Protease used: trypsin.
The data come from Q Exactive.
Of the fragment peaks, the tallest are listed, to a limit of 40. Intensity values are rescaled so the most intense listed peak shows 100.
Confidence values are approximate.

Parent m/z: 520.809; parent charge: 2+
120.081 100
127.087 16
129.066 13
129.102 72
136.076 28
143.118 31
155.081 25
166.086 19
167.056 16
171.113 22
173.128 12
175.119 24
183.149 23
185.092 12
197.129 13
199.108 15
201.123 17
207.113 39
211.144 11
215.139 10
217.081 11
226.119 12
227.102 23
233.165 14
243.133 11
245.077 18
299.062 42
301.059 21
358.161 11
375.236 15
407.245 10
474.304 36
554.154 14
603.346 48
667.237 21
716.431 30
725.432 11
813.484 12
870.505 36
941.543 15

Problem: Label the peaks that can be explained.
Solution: 143.118 (a2+), 171.113 (b2+), 175.119 (y1+), 226.119 (internal AGP), 375.236 (y3+), 407.245 (y7++), 474.304 (y4+), 603.346 (y5+), 716.431 (y6+), 813.484 (y7+), 870.505 (y8+), 941.543 (y9+)

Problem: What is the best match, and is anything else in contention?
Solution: VAGPLEVLSR (very strong)

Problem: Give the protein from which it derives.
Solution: DJ-1/PfpI domain-containing protein (AA0117_g2029, A0A4Q4NR28, Alternaria alternata), residues 30 to 39 (shared; other genes: 1).